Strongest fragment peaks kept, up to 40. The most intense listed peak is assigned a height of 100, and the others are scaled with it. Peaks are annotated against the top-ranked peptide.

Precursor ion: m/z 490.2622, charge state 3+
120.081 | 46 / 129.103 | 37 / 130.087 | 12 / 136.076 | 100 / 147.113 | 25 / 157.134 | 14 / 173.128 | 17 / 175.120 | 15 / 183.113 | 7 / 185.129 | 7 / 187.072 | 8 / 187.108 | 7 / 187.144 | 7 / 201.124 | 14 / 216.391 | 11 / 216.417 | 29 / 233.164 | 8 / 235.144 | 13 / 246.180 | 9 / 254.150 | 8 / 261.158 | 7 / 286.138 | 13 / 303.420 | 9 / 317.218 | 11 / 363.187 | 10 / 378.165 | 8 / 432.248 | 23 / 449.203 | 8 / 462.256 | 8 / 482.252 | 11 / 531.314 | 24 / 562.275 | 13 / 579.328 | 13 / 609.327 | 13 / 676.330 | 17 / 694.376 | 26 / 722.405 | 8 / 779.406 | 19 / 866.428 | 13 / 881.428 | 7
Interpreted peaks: 147.113 y1 +K; 246.180 y2 +V; 317.218 y3 +A; 432.248 y4 +D; 531.314 y5 +V; 694.376 y6 +Y; 676.330 b6; 129.103 y1-H2O; 130.087 y1-NH3; 187.072 internal AN[Deamidated]; 286.138 internal AN[Deamidated]V; 378.165 internal N[Deamidated]VY; 449.203 internal AN[Deamidated]VY; 120.081 imm F; 136.076 imm Y
Ranked matches:
  VKDFAN[Deamidated]VYVDAVK [95%]
Modifications: deamidation on N6 | Matched intensity: 56% | Cleavages seen: 7 of 12

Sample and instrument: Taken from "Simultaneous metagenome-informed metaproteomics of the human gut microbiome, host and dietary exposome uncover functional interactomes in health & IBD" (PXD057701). The study's record names Homo sapiens and Mus musculus. Proteins were cut into peptides with trypsin. Peptides were fragmented with HCD.